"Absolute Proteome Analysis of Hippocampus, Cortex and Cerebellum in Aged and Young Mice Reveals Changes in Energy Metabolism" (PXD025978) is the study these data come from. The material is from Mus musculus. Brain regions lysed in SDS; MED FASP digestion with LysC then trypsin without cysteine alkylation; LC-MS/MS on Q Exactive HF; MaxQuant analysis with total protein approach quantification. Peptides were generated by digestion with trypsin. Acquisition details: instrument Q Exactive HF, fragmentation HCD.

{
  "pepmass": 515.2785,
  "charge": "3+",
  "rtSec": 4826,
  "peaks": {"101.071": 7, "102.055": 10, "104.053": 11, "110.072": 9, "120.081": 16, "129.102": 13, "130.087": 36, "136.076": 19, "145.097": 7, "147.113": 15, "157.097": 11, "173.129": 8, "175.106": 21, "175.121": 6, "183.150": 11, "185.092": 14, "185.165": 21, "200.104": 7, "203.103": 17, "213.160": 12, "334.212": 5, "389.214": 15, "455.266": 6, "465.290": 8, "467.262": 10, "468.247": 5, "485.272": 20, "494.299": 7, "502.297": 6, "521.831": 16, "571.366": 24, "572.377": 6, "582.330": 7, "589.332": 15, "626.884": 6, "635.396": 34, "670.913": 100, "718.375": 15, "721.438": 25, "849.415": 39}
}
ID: VLASNPIMESIGNAK
Conf.: 0.99
Chemical formula: C66H114N18O22S; Precursor mass error: +3.9 ppm; Intensity explained: 39%; Backbone bonds with an ion: 9 of 14; Protein: Unconventional myosin-Va (Myo5a, Q99104); Position in protein: 196-210; Measured neutral mass: 1542.814 Da; Order taken from the database: V1-L2, A3-N5, G12-A14
Assignments:
102.055: Imm-E
104.053: Imm-M
129.102: y1-H2O
130.087: y1-NH3
147.113: y1
185.165: a2
213.160: b2
389.214: y4
467.262: b5-H2O
468.247: b5-NH3
485.272: b5
502.297: y5
582.330: b6
589.332: y6
718.375: y7
849.415: y8